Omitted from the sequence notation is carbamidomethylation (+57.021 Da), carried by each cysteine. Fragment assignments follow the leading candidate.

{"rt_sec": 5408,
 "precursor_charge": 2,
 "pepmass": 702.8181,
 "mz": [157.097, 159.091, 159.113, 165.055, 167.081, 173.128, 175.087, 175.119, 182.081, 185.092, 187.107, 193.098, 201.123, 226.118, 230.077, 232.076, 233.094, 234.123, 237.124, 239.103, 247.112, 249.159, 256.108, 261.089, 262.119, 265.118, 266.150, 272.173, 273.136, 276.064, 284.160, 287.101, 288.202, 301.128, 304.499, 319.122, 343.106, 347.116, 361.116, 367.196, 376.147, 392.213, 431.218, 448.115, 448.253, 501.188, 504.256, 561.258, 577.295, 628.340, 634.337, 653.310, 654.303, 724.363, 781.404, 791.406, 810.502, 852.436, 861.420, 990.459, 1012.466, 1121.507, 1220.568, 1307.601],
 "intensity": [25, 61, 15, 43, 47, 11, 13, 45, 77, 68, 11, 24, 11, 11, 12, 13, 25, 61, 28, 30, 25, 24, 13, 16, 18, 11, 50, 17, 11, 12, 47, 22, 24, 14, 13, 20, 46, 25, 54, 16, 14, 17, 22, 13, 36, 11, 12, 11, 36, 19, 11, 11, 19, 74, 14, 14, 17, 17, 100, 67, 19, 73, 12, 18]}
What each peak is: 392.213 (y4); 634.337 (y6 +LE); 781.404 (y7 +F); 852.436 (y8 +A); 1012.466 (y9 +C); 262.119 (b2 +NF); 201.123 (y2-17); 234.123 (a2)
ID: NFMCAFLESSAK
Estimated probability: 0.90
Formula: C61H93N15O19S2
Calculated mass: 1403.6214 Da
Precursor mass error: +0.2 ppm
Intensity explained: 10%
Cleavages seen: 6 of 11
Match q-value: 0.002
Observed mass: 1403.622 Da
Order taken from the database: N1-F2, L7-E8, S9-K12

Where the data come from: Sample details: organism: Eulimnogammarus verrucosus; material: hemocytes. The peptides come from proteins digested with trypsin. What were the spectra measured on? Q Exactive.